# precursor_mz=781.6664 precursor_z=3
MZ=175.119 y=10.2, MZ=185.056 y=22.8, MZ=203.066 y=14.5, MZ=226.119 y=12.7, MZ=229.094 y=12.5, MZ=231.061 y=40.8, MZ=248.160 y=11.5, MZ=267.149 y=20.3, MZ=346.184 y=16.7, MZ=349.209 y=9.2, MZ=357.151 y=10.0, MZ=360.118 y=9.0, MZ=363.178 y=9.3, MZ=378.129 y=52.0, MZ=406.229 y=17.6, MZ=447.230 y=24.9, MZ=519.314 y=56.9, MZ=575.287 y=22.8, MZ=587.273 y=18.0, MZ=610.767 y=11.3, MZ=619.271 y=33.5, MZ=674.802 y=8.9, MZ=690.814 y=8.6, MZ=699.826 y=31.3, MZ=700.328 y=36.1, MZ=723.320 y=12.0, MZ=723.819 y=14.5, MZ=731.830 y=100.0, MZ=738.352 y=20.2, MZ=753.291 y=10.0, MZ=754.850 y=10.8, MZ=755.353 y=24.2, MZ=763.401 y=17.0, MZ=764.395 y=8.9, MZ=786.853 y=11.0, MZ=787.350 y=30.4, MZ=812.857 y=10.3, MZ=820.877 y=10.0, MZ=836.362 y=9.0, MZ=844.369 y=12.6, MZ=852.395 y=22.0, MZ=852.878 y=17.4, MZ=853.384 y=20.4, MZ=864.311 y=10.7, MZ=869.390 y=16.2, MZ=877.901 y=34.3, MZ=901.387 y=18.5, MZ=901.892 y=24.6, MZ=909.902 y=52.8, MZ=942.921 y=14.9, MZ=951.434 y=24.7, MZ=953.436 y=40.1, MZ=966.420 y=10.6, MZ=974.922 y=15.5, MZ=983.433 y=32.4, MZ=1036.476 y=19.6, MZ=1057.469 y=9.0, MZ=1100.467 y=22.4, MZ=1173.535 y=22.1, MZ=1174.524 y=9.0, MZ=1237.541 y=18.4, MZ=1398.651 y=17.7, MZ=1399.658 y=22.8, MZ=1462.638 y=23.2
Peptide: DDFFNNQPQHM(ox)TNYQTGNR
Est. probability: 99%
Monoisotopic mass: 2341.9771 Da
Share of listed intensity explained: 78%
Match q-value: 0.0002
From protein: Uncharacterized protein (RvY_01002-1, A0A1D1UES0)
Position in protein: 805-823
Fragment ions: 175.119 [y1], 346.184 [y3], 447.230 [y4], 575.287 [y5], 738.352 [y6], 852.395 [y7], 953.436 [y8], 1100.467 [y9], 1237.541 [y10], 619.271 [y10(2+)], 1462.638 [y12], 731.830 [y12(2+)], 852.878 [y14(2+)], 909.902 [y15(2+)], 983.433 [y16(2+)], 231.061 [b2], 378.129 [b3], 753.291 [b6], 1036.476 [y9-64], 1173.535 [y10-64], 587.273 [y10-64(2+)], 610.767 [y10-17(2+)], 1398.651 [y12-64], 699.826 [y12-64(2+)], 723.320 [y12-17(2+)], 786.853 [y13-18(2+)], 787.350 [y13-17(2+)], 820.877 [y14-64(2+)], 844.369 [y14-17(2+)], 877.901 [y15-64(2+)], 901.387 [y15-17(2+)], 951.434 [y16-64(2+)], 974.922 [y16-17(2+)], 360.118 [b3-18], 864.311 [b7-17], 203.066 [a2], 226.119 [internal-QP], 229.094 [internal-NN], 357.151 [internal-NNQ], 363.178 [internal-PQH], 700.328 [y12-64(2+) 13C], 723.819 [y12-17(2+) 13C], 853.384 [y14(2+) 13C], 901.892 [y15-17(2+) 13C], 1399.658 [y12-64 13C]

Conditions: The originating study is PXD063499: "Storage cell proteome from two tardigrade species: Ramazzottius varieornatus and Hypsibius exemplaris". The study covers Ramazzottius varieornatus and Hypsibius exemplaris. Recorded for this sample: material: storage cells; treatment: starved 48 h. enzyme=trypsin. Acquired on Orbitrap Exploris 480 with HCD.